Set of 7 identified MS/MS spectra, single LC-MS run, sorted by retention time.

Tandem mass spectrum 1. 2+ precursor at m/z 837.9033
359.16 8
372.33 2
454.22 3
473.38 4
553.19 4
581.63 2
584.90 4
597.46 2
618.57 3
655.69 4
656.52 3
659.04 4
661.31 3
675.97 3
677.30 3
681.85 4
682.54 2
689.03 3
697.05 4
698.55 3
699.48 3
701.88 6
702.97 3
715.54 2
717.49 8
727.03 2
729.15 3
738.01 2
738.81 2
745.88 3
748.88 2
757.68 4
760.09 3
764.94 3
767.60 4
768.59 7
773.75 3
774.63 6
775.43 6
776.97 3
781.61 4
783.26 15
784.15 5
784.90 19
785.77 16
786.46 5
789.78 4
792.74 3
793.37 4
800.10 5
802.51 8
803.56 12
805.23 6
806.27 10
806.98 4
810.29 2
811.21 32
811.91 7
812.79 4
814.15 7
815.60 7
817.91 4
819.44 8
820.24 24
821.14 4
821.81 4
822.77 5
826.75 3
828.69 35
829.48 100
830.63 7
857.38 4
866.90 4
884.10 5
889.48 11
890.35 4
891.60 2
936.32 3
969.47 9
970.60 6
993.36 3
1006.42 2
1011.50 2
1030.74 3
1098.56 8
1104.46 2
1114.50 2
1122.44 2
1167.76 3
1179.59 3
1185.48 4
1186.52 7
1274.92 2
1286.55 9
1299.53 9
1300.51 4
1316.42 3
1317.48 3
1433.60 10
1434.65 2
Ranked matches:
1. QLFTSESVTEGHPDK	high, 99%
Molecular formula: C72H111N19O27
Explained intensity: 21%
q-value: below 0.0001
Marked peaks: y3 at 359.16, y5 at 553.19, y7 at 783.26, y7 M+1 at 784.15, b7 at 793.37, parent-H2O++ at 828.69, y9 at 969.47, y9 M+1 at 970.60, y10 at 1098.56, b10-H2O at 1104.46, b10 at 1122.44, b11 at 1179.59, y11 at 1185.48, y12 at 1286.55, b12-NH3 at 1299.53, b12-NH3 M+1 at 1300.51, y13 at 1433.60, y13 M+1 at 1434.65

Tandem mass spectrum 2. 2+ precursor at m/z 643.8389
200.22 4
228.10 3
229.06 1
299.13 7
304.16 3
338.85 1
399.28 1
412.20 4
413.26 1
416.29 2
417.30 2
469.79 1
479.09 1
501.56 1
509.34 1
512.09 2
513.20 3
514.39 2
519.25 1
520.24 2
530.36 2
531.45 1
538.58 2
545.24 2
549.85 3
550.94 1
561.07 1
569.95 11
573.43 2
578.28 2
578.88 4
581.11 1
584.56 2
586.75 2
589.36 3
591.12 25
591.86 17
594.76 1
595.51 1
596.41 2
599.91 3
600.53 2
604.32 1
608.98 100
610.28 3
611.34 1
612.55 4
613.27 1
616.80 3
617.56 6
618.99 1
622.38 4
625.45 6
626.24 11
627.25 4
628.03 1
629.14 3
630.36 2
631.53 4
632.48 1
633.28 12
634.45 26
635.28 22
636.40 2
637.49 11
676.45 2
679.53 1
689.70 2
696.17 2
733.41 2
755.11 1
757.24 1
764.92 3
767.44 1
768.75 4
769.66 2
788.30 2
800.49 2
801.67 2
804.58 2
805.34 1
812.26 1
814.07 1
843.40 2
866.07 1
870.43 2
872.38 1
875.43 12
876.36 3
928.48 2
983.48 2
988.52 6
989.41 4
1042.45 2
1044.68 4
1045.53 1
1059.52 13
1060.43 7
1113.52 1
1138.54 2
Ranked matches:
1. NIAISNEQIER	high, 99%
Molecular formula: C53H91N17O20
Explained intensity: 16%
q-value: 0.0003
Marked peaks: a2 at 200.22, b2 at 228.10, b3 at 299.13, y2 at 304.16, b4 at 412.20, b4 M+1 at 413.26, y3 at 417.30, y10++ at 586.75, b6-NH3 at 596.41, y6 at 788.30, y7 at 875.43, y7 M+1 at 876.36, y8 at 988.52, y8 M+1 at 989.41, y9 at 1059.52, y9 M+1 at 1060.43

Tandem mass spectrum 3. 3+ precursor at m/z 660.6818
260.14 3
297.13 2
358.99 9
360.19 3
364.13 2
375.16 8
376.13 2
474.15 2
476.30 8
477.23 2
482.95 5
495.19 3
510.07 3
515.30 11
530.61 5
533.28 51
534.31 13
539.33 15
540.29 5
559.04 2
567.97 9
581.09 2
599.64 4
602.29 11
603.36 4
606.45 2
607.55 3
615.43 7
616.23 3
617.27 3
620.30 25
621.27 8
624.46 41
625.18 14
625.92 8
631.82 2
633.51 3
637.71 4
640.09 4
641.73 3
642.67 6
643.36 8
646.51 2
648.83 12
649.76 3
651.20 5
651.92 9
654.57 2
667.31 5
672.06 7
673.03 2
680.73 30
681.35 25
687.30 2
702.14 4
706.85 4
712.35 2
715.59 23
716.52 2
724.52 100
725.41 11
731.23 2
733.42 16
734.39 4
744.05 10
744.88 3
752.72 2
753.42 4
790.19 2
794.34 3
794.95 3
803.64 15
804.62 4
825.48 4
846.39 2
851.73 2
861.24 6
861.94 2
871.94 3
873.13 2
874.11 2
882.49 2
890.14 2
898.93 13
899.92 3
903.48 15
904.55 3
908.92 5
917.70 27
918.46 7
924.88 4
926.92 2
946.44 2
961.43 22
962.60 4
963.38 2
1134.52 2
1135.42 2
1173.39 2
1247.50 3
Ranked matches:
1. HTPEIEQELGLLSGTDLK	high, 99%
Molecular formula: C86H142N22O31
Explained intensity: 58%
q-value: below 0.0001
Marked peaks: y2 at 260.14, y3 at 375.16, y3 M+1 at 376.13, y4 at 476.30, y4 M+1 at 477.23, y5-H2O at 515.30, y5 at 533.28, y5 M+1 at 534.31, b9++ at 539.33, b10++ at 567.97, y6-H2O at 602.29, y6 at 620.30, y6 M+1 at 621.27, b11++ at 624.46, b12++ at 680.73, b13-H2O++ at 715.59, b13++ at 724.52, y7 at 733.42, y7 M+1 at 734.39, b14-H2O++ at 744.05, b15++ at 803.64, y8 at 846.39, y9 at 903.48, y9 M+1 at 904.55, b17++ at 917.70, b8-H2O at 946.44, b10 at 1134.52, b10 M+1 at 1135.42

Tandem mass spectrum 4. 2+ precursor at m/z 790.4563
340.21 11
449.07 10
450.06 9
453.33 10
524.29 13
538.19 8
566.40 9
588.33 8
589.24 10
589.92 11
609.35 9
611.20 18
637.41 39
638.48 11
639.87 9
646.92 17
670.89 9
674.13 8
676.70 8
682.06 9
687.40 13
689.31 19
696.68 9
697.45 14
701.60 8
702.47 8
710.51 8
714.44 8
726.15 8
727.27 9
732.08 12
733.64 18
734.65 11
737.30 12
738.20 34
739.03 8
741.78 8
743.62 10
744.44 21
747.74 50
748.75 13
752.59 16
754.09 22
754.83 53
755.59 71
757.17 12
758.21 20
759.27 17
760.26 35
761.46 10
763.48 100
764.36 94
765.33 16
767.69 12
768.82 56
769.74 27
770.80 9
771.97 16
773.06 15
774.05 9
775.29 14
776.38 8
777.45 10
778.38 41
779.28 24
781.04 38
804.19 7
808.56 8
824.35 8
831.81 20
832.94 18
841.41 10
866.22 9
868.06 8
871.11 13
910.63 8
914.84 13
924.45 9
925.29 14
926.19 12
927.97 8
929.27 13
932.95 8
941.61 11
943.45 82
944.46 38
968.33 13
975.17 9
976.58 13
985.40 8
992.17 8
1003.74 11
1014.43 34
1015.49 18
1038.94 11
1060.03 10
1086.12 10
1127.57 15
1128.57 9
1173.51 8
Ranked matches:
1. IPELLAPAGTLESIR	fairly high, 90%
Molecular formula: C71H122N18O22
Explained intensity: 20%
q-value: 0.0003
Marked peaks: b3 at 340.21, b4 at 453.33, a5 at 538.19, b5 at 566.40, a6 at 609.35, b6 at 637.41, b6 M+1 at 638.48, y7 at 775.29, y7 M+1 at 776.38, parent-H2O++ at 781.04, y9 at 943.45, y9 M+1 at 944.46, y10 at 1014.43, y10 M+1 at 1015.49, y11 at 1127.57, y11 M+1 at 1128.57

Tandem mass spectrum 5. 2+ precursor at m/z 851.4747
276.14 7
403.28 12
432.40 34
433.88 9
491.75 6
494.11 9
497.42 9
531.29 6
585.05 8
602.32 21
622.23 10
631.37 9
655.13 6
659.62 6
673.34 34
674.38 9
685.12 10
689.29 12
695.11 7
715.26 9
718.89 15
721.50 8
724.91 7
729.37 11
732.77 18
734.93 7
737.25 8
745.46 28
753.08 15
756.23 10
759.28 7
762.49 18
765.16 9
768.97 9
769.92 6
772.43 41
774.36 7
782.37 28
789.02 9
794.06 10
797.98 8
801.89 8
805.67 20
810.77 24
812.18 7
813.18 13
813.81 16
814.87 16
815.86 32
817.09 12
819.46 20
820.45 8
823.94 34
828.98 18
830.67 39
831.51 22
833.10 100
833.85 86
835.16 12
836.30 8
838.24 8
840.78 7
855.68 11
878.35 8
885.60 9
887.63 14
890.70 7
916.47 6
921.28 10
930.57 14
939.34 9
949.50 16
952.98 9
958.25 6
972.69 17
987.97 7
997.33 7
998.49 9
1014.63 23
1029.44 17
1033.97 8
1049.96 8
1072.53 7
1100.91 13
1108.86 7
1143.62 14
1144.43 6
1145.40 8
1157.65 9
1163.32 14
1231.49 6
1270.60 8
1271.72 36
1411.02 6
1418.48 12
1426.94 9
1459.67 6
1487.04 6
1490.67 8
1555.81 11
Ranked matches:
1. IVAFQEEIVAAVGVEK	high, 99%
Molecular formula: C78H128N18O24
Explained intensity: 24%
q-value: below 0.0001
Marked peaks: y2 at 276.14, a4 at 403.28, y4 at 432.40, y6 at 602.32, y7 at 673.34, y7 M+1 at 674.38, y14++ at 745.46, y8 at 772.43, y9 at 885.60, b8 at 930.57, y10 at 1014.63, b9 at 1029.44, a10 at 1072.53, y11 at 1143.62, y11 M+1 at 1144.43, b12 at 1270.60, y12 at 1271.72, b14 at 1426.94, b15 at 1555.81

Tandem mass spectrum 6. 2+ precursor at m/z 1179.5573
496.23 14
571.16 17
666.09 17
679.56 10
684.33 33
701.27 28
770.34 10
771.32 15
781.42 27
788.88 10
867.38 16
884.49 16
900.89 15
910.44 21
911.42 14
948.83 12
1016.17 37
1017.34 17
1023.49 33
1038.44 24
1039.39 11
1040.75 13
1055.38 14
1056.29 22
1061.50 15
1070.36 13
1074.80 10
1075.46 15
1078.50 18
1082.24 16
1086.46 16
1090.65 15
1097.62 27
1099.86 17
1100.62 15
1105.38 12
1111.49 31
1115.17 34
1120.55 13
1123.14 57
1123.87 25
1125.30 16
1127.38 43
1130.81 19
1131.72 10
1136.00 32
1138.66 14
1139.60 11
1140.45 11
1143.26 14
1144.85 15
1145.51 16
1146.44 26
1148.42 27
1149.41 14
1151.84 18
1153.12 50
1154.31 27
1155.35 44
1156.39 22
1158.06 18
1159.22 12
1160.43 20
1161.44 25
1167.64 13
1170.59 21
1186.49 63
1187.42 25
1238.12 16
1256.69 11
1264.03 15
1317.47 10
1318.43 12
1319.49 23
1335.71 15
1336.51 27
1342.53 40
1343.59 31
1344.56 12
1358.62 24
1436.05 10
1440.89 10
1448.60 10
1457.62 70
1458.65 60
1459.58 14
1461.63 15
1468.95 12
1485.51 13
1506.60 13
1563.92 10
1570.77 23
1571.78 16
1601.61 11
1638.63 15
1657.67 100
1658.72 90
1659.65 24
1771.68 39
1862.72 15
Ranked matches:
1. NASDEAISLDGVYIEDAVEGYK	fairly high, 90%
Molecular formula: C102H156N24O40
Explained intensity: 41%
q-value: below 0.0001
Marked peaks: y4 at 496.23, b6-NH3 at 571.16, y6 at 666.09, b7-NH3 at 684.33, b7 at 701.27, b8-H2O at 770.34, b8-NH3 at 771.32, y7 at 781.42, y8 at 910.44, y8 M+1 at 911.42, b10 at 1016.17, b10 M+1 at 1017.34, y9 at 1023.49, b11-H2O at 1055.38, b11-NH3 at 1056.29, parent-H2O++ at 1170.59, y10 at 1186.49, y10 M+1 at 1187.42, b13-H2O at 1317.47, b13-NH3 at 1318.43, b13 at 1335.71, y12 at 1342.53, y12 M+1 at 1343.59, b14 at 1448.60, y13 at 1457.62, y13 M+1 at 1458.65, y14 at 1570.77, y14 M+1 at 1571.78, y15 at 1657.67, y15 M+1 at 1658.72, b18 at 1862.72

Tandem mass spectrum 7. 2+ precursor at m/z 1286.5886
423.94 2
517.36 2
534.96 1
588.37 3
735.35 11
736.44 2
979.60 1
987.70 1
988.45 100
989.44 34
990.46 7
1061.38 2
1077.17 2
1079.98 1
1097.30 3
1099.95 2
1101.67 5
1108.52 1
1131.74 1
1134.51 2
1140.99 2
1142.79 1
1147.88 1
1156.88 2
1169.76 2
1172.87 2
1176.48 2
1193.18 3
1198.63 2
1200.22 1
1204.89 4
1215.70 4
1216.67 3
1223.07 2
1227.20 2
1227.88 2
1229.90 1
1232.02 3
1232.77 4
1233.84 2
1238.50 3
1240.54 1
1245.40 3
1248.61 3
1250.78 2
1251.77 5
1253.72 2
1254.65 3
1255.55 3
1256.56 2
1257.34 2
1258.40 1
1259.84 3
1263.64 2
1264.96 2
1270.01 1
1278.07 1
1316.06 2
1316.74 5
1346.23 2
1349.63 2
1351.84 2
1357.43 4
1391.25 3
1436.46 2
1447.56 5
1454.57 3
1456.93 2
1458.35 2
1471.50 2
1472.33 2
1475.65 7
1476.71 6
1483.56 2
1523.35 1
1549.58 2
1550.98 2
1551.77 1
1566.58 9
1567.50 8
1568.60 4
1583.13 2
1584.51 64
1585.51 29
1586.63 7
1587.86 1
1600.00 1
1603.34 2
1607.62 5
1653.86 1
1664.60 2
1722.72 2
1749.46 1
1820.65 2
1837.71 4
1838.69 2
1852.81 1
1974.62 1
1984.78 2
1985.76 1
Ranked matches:
1. DYLITDEDMC[+57.0215]TNIPGVFAAGDVR	high, 99%
Molecular formula: C110H170N28O39S2
Explained intensity: 62%
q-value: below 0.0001
Marked peaks: y7 at 735.35, y7 M+1 at 736.44, y10 at 988.45, y10 M+1 at 989.44, y11 at 1101.67, y12 at 1215.70, y12 M+1 at 1216.67, b10-H2O at 1238.50, y13 at 1316.74, b11 at 1357.43, b12-NH3 at 1454.57, b12 at 1471.50, b12 M+1 at 1472.33, b13-H2O at 1566.58, b13 at 1584.51, b13 M+1 at 1585.51, y15 at 1607.62, y16 at 1722.72, b16 at 1837.71, b16 M+1 at 1838.69, b17 at 1984.78, b17 M+1 at 1985.76

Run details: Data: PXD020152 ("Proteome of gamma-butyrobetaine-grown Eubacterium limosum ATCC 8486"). In terms of species, the sample is from Eubacterium limosum. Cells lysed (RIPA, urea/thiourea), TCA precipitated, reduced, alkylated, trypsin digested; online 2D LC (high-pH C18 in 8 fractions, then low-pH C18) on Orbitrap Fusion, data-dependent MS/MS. Sample conditions: strain: ATCC 8486; genome: CP019962.1; material: cells; treatment: gamma-butyrobetaine as growth substrate; dose: 50 mM; medium: defined anaerobic low salt medium. The peptides result from digestion with trypsin. Run on Orbitrap Fusion. Fragment masses are of low resolution, good to about 0.5 m/z.